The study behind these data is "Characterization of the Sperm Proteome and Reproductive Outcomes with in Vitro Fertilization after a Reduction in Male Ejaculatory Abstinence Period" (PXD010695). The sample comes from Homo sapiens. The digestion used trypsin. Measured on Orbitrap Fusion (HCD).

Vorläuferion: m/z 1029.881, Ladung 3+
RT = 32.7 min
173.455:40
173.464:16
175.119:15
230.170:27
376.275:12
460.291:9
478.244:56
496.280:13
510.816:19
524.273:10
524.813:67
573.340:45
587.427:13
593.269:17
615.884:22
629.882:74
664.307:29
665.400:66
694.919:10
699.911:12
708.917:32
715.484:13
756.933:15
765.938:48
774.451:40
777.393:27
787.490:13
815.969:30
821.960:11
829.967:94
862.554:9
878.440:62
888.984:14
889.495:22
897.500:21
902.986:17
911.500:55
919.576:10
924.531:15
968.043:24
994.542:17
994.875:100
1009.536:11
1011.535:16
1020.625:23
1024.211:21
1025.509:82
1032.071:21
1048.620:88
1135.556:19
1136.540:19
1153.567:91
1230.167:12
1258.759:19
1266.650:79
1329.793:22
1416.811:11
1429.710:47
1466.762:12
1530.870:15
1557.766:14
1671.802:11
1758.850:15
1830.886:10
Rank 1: [+229.1629]-K[+229.1629]QFGEPLASNQYLQFTLADMATR
Chance of being right: 99%
Monoisotopic mass: 3086.6265 Da
Intensity explained: 74%
Bonds covered: 20 of 22
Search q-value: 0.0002
Protein match: Isobutyryl-CoA dehydrogenase, mitochondrial (ACAD8, Q9UKU7)
Residues whose order the peaks leave open: M20-T22
Matched peaks:
173.455:40 ?
173.464:16 ?
175.119:15 y1
230.170:27 whole tag
376.275:12 ?
460.291:9 b4 2+
478.244:56 y4
496.280:13 ?
510.816:19 ?
524.273:10 ?
524.813:67 b5 2+
573.340:45 b6 2+
587.427:13 b1
593.269:17 y5
615.884:22 ?
629.882:74 b7 2+
664.307:29 y6
665.400:66 b8 2+
694.919:10 ?
699.911:12 b9-H2O 2+
708.917:32 b9 2+
715.484:13 b2
756.933:15 b10-H2O 2+
765.938:48 b10 2+
774.451:40 ?
777.393:27 y7
787.490:13 ?
815.969:30 ?
821.960:11 ?
829.967:94 b11 2+
862.554:9 b3
878.440:62 y8
888.984:14 ?
889.495:22 ?
897.500:21 ?
902.986:17 b12-NH3 2+
911.500:55 b12 2+
919.576:10 b4
924.531:15 ?
968.043:24 b13 2+
994.542:17 ?
994.875:100 ?
1009.536:11 ?
1011.535:16 ?
1020.625:23 a5
1024.211:21 parent-NH3 3+
1025.509:82 y9
1032.071:21 b14 2+
1048.620:88 b5
1135.556:19 y10-H2O
1136.540:19 y10-NH3
1153.567:91 y10
1230.167:12 ?
1258.759:19 b7
1266.650:79 y11
1329.793:22 b8
1416.811:11 ?
1429.710:47 y12
1466.762:12 ?
1530.870:15 b10
1557.766:14 y13
1671.802:11 y14
1758.850:15 y15
1830.886:10 ?